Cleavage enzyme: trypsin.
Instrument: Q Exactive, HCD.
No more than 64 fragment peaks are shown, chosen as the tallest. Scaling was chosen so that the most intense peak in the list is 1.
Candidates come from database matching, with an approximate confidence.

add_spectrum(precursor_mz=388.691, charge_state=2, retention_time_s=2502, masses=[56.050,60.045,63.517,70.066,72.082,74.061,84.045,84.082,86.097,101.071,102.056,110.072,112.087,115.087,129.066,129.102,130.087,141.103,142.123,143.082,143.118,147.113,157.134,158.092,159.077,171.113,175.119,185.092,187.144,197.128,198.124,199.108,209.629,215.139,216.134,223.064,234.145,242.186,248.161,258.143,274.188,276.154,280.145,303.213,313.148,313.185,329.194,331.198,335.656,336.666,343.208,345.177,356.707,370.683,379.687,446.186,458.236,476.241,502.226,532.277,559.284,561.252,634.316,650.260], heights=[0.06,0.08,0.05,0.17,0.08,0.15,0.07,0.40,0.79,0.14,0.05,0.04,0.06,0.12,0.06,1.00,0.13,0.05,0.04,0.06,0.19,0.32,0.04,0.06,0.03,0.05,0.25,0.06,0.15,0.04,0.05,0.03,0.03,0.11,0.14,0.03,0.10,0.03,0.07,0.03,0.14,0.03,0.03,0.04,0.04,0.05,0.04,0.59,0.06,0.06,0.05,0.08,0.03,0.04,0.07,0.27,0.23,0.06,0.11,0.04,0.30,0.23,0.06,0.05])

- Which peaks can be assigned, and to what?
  [(147.113, "y1 +K"), (234.145, "y2 +S"), (331.198, "y3 +P"), (561.252, "y5 +DD"), (345.177, "y6++ +K"), (216.134, "b2 +SK"), (446.186, "b4 +DD"), (129.102, "y1-H2O"), (130.087, "y1-NH3"), (313.185, "y3-H2O"), (336.666, "y6-NH3++"), (198.124, "b2-H2O"), (199.108, "b2-NH3"), (313.148, "b3-H2O"), (60.045, "a1"), (379.687, "precursor-H2O++"), (70.066, "imm(P)"), (84.082, "imm(K-NH3)")]

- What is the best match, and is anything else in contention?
  SKDDPSK
Conf.: firm
Alternative assignments: none

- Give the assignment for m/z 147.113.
  That peak, m/z 147.113, is y1: the last residue (K), charge 1+.

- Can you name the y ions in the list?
  y1, y2, y3, y5 and y6.